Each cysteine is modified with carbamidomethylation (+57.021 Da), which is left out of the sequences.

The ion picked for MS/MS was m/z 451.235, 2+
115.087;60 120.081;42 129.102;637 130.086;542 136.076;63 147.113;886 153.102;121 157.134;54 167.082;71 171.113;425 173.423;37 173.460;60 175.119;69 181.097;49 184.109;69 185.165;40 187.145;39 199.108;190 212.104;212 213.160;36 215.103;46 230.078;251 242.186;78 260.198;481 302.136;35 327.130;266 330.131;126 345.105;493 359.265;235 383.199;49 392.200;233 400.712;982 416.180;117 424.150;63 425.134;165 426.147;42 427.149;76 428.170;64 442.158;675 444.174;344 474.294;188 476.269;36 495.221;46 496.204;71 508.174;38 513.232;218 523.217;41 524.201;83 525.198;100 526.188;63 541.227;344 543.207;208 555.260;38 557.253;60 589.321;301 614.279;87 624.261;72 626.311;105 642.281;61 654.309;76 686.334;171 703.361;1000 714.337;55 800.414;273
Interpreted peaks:
147.113  y1 +K
260.198  y2 +L
359.265  y3 +V
474.294  y4 +D
589.321  y5 +D
703.361  y6 +N
800.414  y7 +P
400.712  y7++
199.108  b2 +TP
543.207  b5 +NDD
642.281  b6 +V
129.102  y1-H2O
130.086  y1-NH3
242.186  y2-H2O
686.334  y6-NH3
392.200  y7-NH3++
181.097  b2-H2O
525.198  b5-H2O
624.261  b6-H2O
171.113  a2
614.279  a6
184.109  PN-CO internal
185.165  VL-CO internal
212.104  PN internal
213.160  VL internal
215.103  DV internal
230.078  ND internal
327.130  PND internal
330.131  DDV internal
345.105  NDD internal
442.158  PNDD internal
444.174  NDDV internal
541.227  PNDDV internal
654.309  PNDDVL internal
Suggested sequence: TPNDDVLK
Estimated probability: 0.99
Theoretical neutral mass: 900.4553 Da
Bond coverage: 7 of 7
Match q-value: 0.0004
From protein: Outer membrane protein, OMP85 family (HMPREF0397_1768, D5REY3)
Position in protein: 290-297
Organism: Fusobacterium nucleatum
Observed mass: 900.455 Da
Residues whose order the peaks leave open: none

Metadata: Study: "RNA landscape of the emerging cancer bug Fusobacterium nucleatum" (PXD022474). Species of origin: Fusobacterium nucleatum subsp. nucleatum ATCC 23726. Peptides were produced with trypsin as the protease. Instrument: Orbitrap Fusion (fragmentation by HCD).